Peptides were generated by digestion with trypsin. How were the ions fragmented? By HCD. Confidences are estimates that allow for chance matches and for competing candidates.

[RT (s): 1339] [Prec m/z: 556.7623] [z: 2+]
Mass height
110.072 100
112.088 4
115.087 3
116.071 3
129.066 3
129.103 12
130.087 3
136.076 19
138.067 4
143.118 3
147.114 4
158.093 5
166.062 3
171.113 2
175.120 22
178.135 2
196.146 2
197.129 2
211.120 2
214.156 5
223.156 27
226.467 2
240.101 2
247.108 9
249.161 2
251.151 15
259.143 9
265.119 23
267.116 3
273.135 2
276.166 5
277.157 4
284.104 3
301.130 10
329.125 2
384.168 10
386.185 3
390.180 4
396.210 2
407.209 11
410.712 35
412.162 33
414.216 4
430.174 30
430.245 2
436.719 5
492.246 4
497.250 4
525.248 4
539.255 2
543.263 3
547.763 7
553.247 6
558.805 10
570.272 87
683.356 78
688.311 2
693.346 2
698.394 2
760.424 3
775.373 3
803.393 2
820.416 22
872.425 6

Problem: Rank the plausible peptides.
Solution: EYHIYMTR
Confidence in the match: 0.99

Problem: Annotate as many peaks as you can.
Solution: 175.120 y1; 276.166 y2; 407.209 y3; 570.272 y4; 683.356 y5; 820.416 y6; 410.712 y6^2; 492.246 y7^2; 430.174 b3; 543.263 b4; 158.093 y1-17; 259.143 y2-17; 390.180 y3-17; 553.247 y4-17; 803.393 y6-17; 412.162 b3-18; 525.248 b4-18; 688.311 b5-18; 265.119 a2; 547.763 prec-18^2; 223.156 internal HI-28; 249.161 internal IY-28; 251.151 internal HI; 273.135 internal YH-28; 277.157 internal IY; 301.130 internal YH; 414.216 internal YHI; 110.072 imm H; 112.088 imm R-17; 136.076 imm Y

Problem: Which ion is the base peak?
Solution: Peak m/z 110.072 -> imm H: the immonium ion of histidine.

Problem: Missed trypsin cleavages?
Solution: Zero missed sites.

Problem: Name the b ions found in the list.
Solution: b3 and b4.